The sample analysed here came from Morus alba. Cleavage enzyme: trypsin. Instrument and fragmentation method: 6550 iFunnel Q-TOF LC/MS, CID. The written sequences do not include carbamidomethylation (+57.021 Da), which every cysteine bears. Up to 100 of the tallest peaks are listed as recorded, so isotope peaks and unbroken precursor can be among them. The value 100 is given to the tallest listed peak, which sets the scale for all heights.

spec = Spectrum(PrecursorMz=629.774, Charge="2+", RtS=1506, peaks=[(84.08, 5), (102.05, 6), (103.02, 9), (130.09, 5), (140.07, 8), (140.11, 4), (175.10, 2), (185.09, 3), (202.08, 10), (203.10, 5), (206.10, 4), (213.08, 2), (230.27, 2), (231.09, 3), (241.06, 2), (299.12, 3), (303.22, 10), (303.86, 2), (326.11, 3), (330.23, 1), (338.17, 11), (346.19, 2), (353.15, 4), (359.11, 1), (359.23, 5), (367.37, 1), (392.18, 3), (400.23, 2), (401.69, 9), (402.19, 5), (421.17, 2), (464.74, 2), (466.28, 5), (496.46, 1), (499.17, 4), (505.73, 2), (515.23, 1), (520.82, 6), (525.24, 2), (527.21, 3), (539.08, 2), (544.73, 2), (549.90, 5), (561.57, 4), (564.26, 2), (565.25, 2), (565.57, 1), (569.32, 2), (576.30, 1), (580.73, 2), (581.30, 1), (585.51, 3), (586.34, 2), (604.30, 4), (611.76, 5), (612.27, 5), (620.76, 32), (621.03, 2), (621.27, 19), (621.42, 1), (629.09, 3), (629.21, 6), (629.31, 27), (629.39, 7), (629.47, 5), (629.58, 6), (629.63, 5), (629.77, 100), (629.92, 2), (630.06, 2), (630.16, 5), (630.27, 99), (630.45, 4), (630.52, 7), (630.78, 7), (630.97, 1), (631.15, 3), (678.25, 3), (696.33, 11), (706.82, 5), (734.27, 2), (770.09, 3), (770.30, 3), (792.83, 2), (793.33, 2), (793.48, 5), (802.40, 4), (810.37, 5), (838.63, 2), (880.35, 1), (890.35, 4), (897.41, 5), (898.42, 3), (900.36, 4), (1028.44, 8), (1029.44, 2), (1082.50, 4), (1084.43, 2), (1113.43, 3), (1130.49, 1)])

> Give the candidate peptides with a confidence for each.
ETMSNDDYRK (prob. 0.99)

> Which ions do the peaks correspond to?
precursor++ 629.77; precursor-H2O++ 620.76; y5+ 696.33; y2+ 303.22; y8+ 1028.44; a1+ 102.05; y7+ 897.41; y3+ 466.28; y1-NH3+ 130.09; a2+ 203.10; imm. K-NH3 84.08; y6+ 810.37; b6+ 678.25; b2+ 231.09; y9++ 565.25; y8+ iso1 1029.44; y8-H2O++ 505.73; y4+ 581.30